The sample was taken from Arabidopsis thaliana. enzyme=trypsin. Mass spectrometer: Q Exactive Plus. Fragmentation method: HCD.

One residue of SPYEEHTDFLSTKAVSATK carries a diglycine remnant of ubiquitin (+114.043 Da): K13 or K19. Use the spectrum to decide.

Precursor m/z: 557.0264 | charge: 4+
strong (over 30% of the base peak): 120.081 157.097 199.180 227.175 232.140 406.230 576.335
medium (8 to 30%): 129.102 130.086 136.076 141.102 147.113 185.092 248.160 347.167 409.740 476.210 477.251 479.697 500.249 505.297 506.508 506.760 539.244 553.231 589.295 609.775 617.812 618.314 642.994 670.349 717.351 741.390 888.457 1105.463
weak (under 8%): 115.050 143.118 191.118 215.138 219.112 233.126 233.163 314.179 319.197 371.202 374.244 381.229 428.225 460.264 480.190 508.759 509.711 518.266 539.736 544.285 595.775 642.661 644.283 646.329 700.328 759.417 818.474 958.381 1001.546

Supporting ion data: y_4+ at 406.230, y_5+ at 505.297 and y_6+ at 576.335. Fit: K13, not K19. The modified site is K13, giving SPYEEHTDFLSTK[GG]AVSATK.

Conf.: 0.99
Assigned peaks: 120.081 -> imm(F); 129.102 -> y_1-H2O+; 130.086 -> y_1-NH3+; 136.076 -> imm(Y); 147.113 -> y_1+; 157.097 -> a_2+; 185.092 -> b_2+; 248.160 -> y_2+; 319.197 -> y_3+; 406.230 -> y_4+; 409.740 -> y_7++; 460.264 -> y_8++; 480.190 -> b_8++; 505.297 -> y_5+; 576.335 -> y_6+; 818.474 -> y_7+